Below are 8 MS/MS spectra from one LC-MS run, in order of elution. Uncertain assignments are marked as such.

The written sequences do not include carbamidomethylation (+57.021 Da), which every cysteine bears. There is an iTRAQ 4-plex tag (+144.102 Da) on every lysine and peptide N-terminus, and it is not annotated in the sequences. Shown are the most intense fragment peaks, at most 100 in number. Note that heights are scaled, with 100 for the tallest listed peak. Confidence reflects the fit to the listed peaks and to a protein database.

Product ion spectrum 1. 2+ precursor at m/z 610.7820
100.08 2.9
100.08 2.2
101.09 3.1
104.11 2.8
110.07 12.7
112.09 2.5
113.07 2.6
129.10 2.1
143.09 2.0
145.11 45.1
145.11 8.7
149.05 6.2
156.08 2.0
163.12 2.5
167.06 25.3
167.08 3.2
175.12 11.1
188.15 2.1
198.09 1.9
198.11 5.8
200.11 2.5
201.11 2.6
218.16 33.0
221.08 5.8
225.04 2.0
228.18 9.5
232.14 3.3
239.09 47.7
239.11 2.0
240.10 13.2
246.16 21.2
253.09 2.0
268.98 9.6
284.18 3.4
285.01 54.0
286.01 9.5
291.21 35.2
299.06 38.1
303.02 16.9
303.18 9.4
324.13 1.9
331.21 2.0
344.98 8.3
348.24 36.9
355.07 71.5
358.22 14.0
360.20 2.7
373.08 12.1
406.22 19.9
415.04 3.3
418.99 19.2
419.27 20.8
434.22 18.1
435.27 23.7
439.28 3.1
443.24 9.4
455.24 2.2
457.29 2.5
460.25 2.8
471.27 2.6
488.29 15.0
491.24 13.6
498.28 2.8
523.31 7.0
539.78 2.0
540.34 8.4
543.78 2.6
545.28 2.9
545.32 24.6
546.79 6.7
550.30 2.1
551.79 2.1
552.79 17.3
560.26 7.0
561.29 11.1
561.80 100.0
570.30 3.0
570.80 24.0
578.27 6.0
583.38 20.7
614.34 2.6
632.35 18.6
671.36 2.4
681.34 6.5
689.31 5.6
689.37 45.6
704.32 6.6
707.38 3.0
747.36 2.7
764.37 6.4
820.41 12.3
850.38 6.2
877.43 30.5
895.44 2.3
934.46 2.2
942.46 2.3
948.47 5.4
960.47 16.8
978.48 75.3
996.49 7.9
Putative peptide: TGMGSGS[Phospho]AGK
Est. probability: 99%
Formula: C40[13C]6H82N13[15N]2O19PS; Theoretical neutral mass: 1219.5512 Da; Mass error: -1.4 ppm; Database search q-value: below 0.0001; Order not shown by the fragments: G6-S7
Assignments: prec-H3PO4++ 561.80, y7-H3PO4+ 689.37, tag ion 145.11, y2+ 348.24, y1+ 291.21, a1+ 218.16, y9-H3PO4+ 877.43, y5-H3PO4+ 545.32, b1+ 246.16, y3+ 419.27, a3+ 406.22, y6-H3PO4+ 632.35, b3+ 434.22, y4-H3PO4+ 488.29, b4+ 491.24, y8-H3PO4+ 820.41, b2+ 303.18, b5-H2O+ 560.26, b7-H3PO4+ 704.32, b5+ 578.27, y2-NH3+ 331.21

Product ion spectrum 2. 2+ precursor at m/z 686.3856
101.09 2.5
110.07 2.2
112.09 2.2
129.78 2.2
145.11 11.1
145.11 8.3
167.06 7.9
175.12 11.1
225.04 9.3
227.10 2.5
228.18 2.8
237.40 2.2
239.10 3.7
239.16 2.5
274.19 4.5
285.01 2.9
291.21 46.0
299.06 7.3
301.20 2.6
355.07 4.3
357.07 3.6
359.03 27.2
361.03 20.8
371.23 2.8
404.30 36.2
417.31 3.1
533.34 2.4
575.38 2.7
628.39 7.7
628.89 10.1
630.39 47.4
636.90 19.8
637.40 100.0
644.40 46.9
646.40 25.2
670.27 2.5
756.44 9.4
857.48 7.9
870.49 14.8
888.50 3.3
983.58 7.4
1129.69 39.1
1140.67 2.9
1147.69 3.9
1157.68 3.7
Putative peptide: KTGS[Phospho]PEIK
Est. probability: 99%
Formula: C49[13C]9H103N13[15N]3O19P; Theoretical neutral mass: 1370.7536 Da; Mass error: +2.2 ppm; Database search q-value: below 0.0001; Order not shown by the fragments: T2-G3
Assignments: prec-H3PO4++ 637.40, y4+ 630.39, b4-H3PO4+ 644.40, y1+ 291.21, y2+ 404.30, b6-H3PO4+ 870.49, tag ion 145.11, y6-H3PO4+ 756.44, y7-H3PO4+ 857.48, b7-H3PO4+ 983.58, y1-NH3+ 274.19, b1+ 417.31, b5-H3PO4++ 371.23, b3+ 575.38, internal PE 227.10, y3+ 533.34

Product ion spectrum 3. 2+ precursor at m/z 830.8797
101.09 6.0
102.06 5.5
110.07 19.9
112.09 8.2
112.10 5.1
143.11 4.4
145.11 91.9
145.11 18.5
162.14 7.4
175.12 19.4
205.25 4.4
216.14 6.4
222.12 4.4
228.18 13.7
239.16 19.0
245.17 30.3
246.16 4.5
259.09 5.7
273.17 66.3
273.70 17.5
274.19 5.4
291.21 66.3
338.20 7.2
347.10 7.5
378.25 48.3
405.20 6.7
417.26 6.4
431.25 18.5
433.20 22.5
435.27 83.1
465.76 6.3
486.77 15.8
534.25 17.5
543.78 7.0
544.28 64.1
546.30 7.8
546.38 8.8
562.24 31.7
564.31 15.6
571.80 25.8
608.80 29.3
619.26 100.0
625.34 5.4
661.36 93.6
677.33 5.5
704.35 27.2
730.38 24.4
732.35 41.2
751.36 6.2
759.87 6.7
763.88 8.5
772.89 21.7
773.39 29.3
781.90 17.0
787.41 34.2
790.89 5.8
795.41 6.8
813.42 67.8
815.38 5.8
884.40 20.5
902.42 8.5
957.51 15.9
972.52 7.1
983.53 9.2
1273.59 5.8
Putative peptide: QCEGITS[Phospho]PEGSK
Est. probability: 95%
Formula: C59[13C]6H110N17[15N]2O27PS; Theoretical neutral mass: 1659.7419 Da; Mass error: +1.8 ppm; Order not shown by the fragments: T6-S7
Assignments: b4+ 619.26, y5+ 661.36, tag ion 145.11, y3+ 435.27, y1+ 291.21, b1+ 273.17, y2+ 378.25, b5+ 732.35, b3+ 562.24, a1+ 245.17, a5+ 704.35, y6-H3PO4+ 730.38, b2+ 433.20, a3+ 534.25, prec-H3PO4++ 781.90, y4+ 564.31, b7-H3PO4+ 902.42, y4-H2O+ 546.30, internal CEG 347.10, a2+ 405.20, y3-H2O+ 417.26, b6-H2O+ 815.38, imm E 102.06, y1-NH3+ 274.19

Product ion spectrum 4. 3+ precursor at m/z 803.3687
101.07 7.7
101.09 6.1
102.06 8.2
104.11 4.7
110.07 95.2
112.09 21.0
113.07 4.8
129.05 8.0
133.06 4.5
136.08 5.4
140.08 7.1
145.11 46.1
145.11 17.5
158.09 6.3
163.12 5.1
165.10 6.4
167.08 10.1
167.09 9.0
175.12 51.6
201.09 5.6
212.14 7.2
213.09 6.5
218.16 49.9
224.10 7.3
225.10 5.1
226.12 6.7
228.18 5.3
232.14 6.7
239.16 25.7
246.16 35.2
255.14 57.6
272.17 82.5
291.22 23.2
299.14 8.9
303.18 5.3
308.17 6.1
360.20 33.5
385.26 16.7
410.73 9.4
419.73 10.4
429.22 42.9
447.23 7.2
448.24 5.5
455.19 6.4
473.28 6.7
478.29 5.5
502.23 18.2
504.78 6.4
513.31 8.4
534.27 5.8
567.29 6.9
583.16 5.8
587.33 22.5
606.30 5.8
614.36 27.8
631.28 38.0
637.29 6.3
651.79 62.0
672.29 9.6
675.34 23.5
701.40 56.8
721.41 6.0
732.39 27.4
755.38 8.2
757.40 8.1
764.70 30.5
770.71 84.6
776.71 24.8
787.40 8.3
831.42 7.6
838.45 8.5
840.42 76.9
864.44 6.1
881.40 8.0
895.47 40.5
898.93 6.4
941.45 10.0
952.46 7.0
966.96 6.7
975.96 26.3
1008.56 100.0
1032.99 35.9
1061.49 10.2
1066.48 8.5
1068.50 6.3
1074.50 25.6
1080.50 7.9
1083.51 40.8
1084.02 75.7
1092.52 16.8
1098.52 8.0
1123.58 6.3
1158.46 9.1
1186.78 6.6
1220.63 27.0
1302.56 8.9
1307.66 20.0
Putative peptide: TNS[Phospho]SDSERSPDLGHSTQIPR
Est. probability: 60%
Other possibilities: TNSS[Phospho]DSERSPDLGHSTQIPR, probability 35%; TNSSDS[Phospho]ERSPDLGHSTQIPR, probability 5%
Assignments under the best match: y9+ 1008.56, imm H 110.07, prec-H3PO4+++ 770.71, y2+ 272.17, y15++ 840.42, b11-H3PO4++ 651.79, y2-NH3+ 255.14, y6+ 701.40, y1+ 175.12, a1+ 218.16, tag ion 145.11, b3-H3PO4+ 429.22, y8+ 895.47, b5-H3PO4+ 631.28, y19-H3PO4++ 1032.99, b1+ 246.16, b2+ 360.20, y5+ 614.36, y13++ 732.39, y11+ 1220.63, y18-H3PO4++ 975.96, imm R-NH3 112.09, b8-H3PO4++ 502.23, y3+ 385.26, y7++ 419.73, y17++ 941.45, y7-H2O++ 410.73, b11-H3PO4+ 1302.56, y7+ 838.45, y4+ 513.31, imm E 102.06, imm Q 101.07, y15-H2O++ 831.42, internal PD 213.09, y9++ 504.78, y1-NH3+ 158.09, y10+ 1123.58, b19-H3PO4++ 1068.50, internal LGH 308.17, y8++ 448.24, internal HS 225.10

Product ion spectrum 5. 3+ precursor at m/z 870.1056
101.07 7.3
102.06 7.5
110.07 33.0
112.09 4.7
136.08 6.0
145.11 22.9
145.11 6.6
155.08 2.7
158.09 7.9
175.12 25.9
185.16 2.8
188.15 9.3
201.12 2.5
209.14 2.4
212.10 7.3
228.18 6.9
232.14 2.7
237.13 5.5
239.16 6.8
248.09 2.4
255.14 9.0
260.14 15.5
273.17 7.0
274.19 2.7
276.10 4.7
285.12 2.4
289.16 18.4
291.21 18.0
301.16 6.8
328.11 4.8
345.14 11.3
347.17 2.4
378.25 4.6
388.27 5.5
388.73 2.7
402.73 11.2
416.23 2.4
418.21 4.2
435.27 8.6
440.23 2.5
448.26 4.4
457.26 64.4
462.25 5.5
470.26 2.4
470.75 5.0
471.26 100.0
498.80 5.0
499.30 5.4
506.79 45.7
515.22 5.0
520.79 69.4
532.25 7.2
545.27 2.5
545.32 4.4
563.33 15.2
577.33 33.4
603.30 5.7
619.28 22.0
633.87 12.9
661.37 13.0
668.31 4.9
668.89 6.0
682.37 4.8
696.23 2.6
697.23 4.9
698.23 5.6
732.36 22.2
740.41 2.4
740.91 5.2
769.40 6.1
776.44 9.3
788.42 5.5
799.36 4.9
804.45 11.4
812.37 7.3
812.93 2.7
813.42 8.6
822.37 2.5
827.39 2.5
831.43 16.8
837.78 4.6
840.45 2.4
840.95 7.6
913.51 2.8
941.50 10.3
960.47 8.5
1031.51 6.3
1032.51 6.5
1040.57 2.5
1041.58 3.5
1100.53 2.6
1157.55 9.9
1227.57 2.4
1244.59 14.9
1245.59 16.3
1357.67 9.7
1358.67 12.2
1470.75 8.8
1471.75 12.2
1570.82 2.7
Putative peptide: DSQGKHVILSGS[Phospho]AEVISNEGGR
Est. probability: 95%
Formula: C100[13C]6H179N32[15N]2O40P; Theoretical neutral mass: 2607.2897 Da; Mass error: +2.0 ppm; Order not shown by the fragments: Q3-G4, S10-S12, S17-N18
Assignments: b6++ 471.26, b7++ 520.79, b8++ 577.33, imm H 110.07, y1+ 175.12, tag ion 145.11, y7+ 732.36, y6+ 619.28, y3+ 289.16, y8+ 831.43, y13-H3PO4+ iso1 1245.59, b1+ 260.14, y13-H3PO4+ 1244.59, b9++ 633.87, y14-H3PO4+ iso1 1358.67, y15-H3PO4+ iso1 1471.75, b5+ 804.45, b5++ 402.73, b6+ 941.50, y12-H3PO4+ 1157.55, y14-H3PO4+ 1357.67, y15-H3PO4+ 1470.75, y8-H2O+ 813.42, y9+ 960.47, y1-NH3+ 158.09, imm E 102.06, imm Q 101.07, b4+ 532.25, y10+ iso1 1032.51, y10+ 1031.51, b10-NH3++ 668.89, internal HV 237.13, b6-H2O++ 462.25, b4-NH3+ 515.22, imm R-NH3 112.09, internal SQGK 545.32, y4+ 418.21, a6+ 913.51, y2+ 232.14, y11-H3PO4+ 1100.53, internal LS 201.12, b7+ 1040.57, b2+ 347.17, b12-H3PO4++ 740.41, b14-H3PO4++ 840.45, internal HV-CO 209.14

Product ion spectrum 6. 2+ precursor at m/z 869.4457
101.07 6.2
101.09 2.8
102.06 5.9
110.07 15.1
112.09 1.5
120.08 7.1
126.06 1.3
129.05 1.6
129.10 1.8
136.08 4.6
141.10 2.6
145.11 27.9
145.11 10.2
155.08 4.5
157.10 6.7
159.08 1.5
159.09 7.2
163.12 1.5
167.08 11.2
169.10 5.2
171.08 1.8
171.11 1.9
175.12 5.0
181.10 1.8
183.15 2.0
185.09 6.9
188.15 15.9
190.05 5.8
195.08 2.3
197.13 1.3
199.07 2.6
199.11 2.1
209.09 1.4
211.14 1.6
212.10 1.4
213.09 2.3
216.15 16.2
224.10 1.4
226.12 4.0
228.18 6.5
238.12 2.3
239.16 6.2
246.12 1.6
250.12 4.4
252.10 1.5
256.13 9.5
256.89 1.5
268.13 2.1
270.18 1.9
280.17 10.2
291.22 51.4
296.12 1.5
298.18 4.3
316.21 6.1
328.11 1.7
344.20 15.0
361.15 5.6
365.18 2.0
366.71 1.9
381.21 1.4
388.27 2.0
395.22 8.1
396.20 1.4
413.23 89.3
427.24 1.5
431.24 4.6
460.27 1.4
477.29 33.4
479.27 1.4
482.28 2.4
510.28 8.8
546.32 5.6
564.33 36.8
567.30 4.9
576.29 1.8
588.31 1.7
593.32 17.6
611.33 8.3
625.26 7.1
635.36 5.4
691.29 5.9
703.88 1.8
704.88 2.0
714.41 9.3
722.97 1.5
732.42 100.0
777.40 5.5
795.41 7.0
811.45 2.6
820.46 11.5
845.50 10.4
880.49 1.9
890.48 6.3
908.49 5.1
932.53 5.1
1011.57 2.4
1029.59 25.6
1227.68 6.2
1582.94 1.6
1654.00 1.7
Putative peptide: AQS[Phospho]PTPSLPASWK
Est. probability: 98%
Formula: C70[13C]6H121N18[15N]2O24P; Theoretical neutral mass: 1736.8742 Da; Mass error: +1.5 ppm; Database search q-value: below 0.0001; Order not shown by the fragments: P4-T5
Assignments: y5+ 732.42, b3-H3PO4+ 413.23, y1+ 291.22, y3+ 564.33, y2+ 477.29, tag ion 145.11, y8+ 1029.59, b1+ 216.15, a1+ 188.15, b2+ 344.20, prec-H3PO4++ 820.46, internal PS-H2O 167.08, y6+ 845.50, internal PSL-H2O 280.17, internal PAS 256.13, y5-H2O+ 714.41, b4-H3PO4+ 510.28, b5-H3PO4+ 611.33, imm W 159.09, b7-H3PO4+ 795.41, internal PS 185.09, internal PS-CO 157.10, imm Q 101.07, y10+ 1227.68, a2+ 316.21, b5-H2O+ 691.29, y3-H2O+ 546.32, y4+ 635.36, internal PA 169.10, y7+ 932.53, b8-H3PO4+ 908.49, internal PSL 298.18, internal PA-CO 141.10, y8-H2O+ 1011.57, internal PAS-H2O 238.12, internal PT 199.11, internal LP-CO 183.15, internal PT-CO 171.11, internal PT-H2O 181.10, internal LP 211.14, internal AS 159.08, y2-NH3+ 460.27

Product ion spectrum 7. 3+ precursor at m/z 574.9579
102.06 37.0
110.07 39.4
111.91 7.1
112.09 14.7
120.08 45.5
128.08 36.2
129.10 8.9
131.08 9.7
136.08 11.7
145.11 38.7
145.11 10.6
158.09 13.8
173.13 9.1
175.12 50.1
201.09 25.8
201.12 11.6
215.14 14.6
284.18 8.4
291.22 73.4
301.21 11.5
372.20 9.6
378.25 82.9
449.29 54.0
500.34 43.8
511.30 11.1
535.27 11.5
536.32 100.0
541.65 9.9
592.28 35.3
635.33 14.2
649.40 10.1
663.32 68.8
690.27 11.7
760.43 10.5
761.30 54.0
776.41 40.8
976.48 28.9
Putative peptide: TGS[Phospho]YGALAEISASK
Est. probability: 80%
Other possibilities: T[Phospho]GSYGALAEISASK, probability 20%
Assignments under the best match: y4+ 536.32, y2+ 378.25, y1+ 291.22, b6-H3PO4+ 663.32, b6+ 761.30, y3+ 449.29, b7-H3PO4+ 776.41, tag ion 145.11, imm E 102.06, b5-H3PO4+ 592.28, b9-H3PO4+ 976.48, internal AE 201.09, b5+ 690.27, imm Y 136.08, internal IS 201.12, b4-H3PO4+ 535.27, y6-H2O+ 760.43, y5+ 649.40, b3-H3PO4+ 372.20, internal IS-CO 173.13

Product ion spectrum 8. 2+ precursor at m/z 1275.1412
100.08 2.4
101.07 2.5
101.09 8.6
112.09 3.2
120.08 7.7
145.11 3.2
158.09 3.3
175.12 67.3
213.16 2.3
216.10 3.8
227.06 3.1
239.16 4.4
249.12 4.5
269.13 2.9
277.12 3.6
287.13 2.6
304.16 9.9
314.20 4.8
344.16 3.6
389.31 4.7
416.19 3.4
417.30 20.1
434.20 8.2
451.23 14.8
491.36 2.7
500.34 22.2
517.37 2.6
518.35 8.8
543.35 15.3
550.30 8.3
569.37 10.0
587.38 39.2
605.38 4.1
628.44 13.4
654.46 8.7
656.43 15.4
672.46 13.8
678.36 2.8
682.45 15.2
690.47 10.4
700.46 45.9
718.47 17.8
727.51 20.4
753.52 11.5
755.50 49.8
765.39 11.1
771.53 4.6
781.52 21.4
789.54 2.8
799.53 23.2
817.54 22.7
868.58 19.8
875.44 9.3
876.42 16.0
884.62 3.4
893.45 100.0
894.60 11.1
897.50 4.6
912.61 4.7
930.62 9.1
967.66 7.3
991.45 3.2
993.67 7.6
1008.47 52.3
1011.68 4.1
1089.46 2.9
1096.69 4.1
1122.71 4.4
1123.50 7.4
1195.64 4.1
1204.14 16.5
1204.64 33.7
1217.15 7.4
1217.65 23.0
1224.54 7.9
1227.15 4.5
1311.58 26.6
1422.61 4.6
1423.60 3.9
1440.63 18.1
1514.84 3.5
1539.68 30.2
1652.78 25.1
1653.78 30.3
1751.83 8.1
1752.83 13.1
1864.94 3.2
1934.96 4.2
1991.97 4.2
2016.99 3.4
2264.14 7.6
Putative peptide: KTS[Phospho]LVIVESTDDQSQVFER
Est. probability: 95%
Formula: C101[13C]6H178N27[15N]2O40P; Theoretical neutral mass: 2548.2665 Da; Mass error: +0.5 ppm; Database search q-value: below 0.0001; Order not shown by the fragments: none
Assignments: y7+ 893.45, y1+ 175.12, y8+ 1008.47, b4-H3PO4+ 700.46, b3-H3PO4+ 587.38, y14+ iso1 1653.78, y13+ 1539.68, y11+ 1311.58, y14+ 1652.78, b5-H3PO4+ 799.53, b2-H2O+ 500.34, b1+ 417.30, y12+ 1440.63, y15++ 876.42, y3+ 451.23, y15+ iso1 1752.83, y6+ 765.39, y2+ 304.16, y7-H2O+ 875.44, b2+ 518.35, y4+ 550.30, y3-NH3+ 434.20, y15+ 1751.83, y10+ 1224.54, imm F 120.08, y9+ 1123.50, a1+ 389.31, b6-H3PO4+ 912.61, b5+ 897.50, y12-H2O+ 1422.61, internal FE-CO 249.12, b7-H3PO4+ 1011.68, y12-NH3+ 1423.60, internal QS 216.10, internal FE 277.12, internal QSQ 344.16, y1-NH3+ 158.09, imm R-NH3 112.09, y8-NH3+ 991.45, tag ion 145.11, y16+ 1864.94, y5+ 678.36, y2-NH3+ 287.13, imm Q 101.07, internal LV 213.16

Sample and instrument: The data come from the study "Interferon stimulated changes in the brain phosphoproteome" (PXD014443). The biological material was derived from Mus musculus. Experimental condition: material: primary astrocytes; extract: singly phosphorylated peptides; fraction: 2. Protein digestion was performed with trypsin. These spectra were measured on Q Exactive.